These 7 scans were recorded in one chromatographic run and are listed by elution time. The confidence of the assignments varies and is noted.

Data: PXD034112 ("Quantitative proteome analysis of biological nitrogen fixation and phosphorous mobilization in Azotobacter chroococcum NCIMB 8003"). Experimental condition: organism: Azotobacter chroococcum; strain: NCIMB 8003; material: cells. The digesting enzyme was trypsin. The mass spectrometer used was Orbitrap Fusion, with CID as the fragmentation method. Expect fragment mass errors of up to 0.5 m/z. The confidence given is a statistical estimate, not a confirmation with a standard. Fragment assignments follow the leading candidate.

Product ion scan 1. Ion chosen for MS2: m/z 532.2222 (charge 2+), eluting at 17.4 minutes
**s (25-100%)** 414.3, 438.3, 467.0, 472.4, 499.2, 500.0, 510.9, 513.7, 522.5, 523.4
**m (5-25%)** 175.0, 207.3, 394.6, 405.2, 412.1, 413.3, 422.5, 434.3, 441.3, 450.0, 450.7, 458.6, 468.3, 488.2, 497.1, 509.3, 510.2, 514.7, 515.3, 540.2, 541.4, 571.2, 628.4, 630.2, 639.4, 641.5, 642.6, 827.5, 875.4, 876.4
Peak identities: 175.0: y1 +R, 434.3: y3 +C[Carbamidomethyl]V, 571.2: y4 +H, 628.4: y5 +G, 394.6: y6++ +C[Carbamidomethyl], 875.4: y7 +S, 438.3: y7++, 630.2: b6, 523.4: precursor-H2O++
Putative peptide: GMSC[Carbamidomethyl]GHC[Carbamidomethyl]VR
Chance of being right: 95%

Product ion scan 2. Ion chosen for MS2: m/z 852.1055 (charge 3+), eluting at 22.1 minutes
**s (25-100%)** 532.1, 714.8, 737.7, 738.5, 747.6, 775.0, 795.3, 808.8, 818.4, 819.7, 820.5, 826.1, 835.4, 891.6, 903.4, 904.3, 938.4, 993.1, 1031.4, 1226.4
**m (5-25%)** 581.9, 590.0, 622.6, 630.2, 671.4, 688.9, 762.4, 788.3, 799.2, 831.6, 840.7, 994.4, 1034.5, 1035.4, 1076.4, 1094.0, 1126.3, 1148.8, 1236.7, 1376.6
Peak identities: no assignments
Putative peptide: no peptide assigned

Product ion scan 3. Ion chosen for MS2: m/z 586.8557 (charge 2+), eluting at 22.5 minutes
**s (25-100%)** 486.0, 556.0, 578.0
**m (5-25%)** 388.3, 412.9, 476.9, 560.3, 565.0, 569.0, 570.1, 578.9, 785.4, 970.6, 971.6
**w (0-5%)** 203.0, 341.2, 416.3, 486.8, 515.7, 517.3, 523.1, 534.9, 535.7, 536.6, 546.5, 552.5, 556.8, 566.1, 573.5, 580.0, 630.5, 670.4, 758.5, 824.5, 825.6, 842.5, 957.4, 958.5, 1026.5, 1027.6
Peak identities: 388.3: y3 +IKK, 517.3: y4 +E, 630.5: y5 +I, 758.5: y6 +K, 970.6: y8 +PD, 486.0: y8++, 203.0: b2 +TT, 785.4: b7, 1026.5: b9 +IK, 476.9: y8-H2O++, 578.0: precursor-H2O++, 971.6: y8 isotope, 1027.6: b9 isotope
Putative peptide: TTPDKIEIKK
Chance of being right: 95%

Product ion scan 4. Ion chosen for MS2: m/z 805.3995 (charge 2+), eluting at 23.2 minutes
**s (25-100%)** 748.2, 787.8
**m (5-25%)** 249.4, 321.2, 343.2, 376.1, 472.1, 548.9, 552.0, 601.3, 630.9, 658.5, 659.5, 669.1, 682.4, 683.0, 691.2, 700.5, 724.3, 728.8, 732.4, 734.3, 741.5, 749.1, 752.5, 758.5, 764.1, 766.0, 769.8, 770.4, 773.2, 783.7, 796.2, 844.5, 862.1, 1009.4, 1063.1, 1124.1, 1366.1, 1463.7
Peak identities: 548.9: y5, 734.3: y7 +GQ, 862.1: y8 +K, 1009.4: y9 +F, 691.2: y12++ +KED, 601.3: b5, 748.2: b6 +F, 1463.7: b13, 732.4: b13++, 844.5: y8-H2O, 682.4: y12-H2O++, 796.2: precursor-H2O++, 749.1: b6 isotope
Putative peptide: LDKEDFKGQSAEDK
Chance of being right: 99%

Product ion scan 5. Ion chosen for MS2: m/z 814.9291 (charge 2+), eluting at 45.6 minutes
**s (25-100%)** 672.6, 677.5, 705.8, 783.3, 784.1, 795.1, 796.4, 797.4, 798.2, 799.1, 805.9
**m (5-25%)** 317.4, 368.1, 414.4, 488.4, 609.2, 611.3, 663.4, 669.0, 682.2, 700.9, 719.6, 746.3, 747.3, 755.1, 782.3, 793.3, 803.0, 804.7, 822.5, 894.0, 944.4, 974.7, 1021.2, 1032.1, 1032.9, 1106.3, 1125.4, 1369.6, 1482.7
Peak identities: 317.4: y3 +GLK, 677.5: y7, 672.6: y12++, 1369.6: b13, 1482.7: b14 +L, 488.4: y5-NH3, 822.5: y8-H2O, 805.9: precursor-H2O++
Putative peptide: VADAERFYTATSGLK
Chance of being right: 45%
Competing matches: something else (confidence 55%)

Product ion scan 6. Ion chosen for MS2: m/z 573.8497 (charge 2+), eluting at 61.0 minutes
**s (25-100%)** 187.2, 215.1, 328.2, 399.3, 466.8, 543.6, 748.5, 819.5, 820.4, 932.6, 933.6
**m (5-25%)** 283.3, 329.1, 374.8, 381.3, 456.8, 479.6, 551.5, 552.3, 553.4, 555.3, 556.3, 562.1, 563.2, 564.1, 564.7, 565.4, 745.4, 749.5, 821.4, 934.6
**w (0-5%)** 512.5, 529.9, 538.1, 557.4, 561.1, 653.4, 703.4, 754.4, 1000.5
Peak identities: 748.5: y6, 374.8: y6++, 819.5: y7 +A, 932.6: y8 +I, 466.8: y8++, 215.1: b2 +TL, 328.2: b3 +I, 399.3: b4 +A, 1000.5: b9, 381.3: b4-H2O, 187.2: a2, 564.7: precursor-H2O++, 749.5: y6 isotope, 820.4: y7 isotope, 933.6: y8 isotope
Putative peptide: TLIAPYELVK
Chance of being right: 80%
Competing matches: something else (confidence 20%)

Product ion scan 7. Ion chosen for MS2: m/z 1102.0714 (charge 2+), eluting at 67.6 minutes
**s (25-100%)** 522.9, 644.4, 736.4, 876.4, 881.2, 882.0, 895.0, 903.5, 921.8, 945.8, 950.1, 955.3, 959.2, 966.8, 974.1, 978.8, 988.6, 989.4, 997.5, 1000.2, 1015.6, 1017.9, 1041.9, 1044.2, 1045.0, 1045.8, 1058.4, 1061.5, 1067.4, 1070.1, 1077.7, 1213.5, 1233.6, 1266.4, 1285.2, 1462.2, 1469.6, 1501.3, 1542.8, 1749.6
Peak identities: 989.4: y10, 1000.2: y19++, 736.4: b7
Putative peptide: FGHLPALFM[Oxidation]PSGPMVSGLSNK
Chance of being right: 45%
Competing matches: FGHLPALFMPSGPM[Oxidation]VSGLSNK (confidence 10%); something else (confidence 45%)
Too few site-determining ions to place the modification firmly.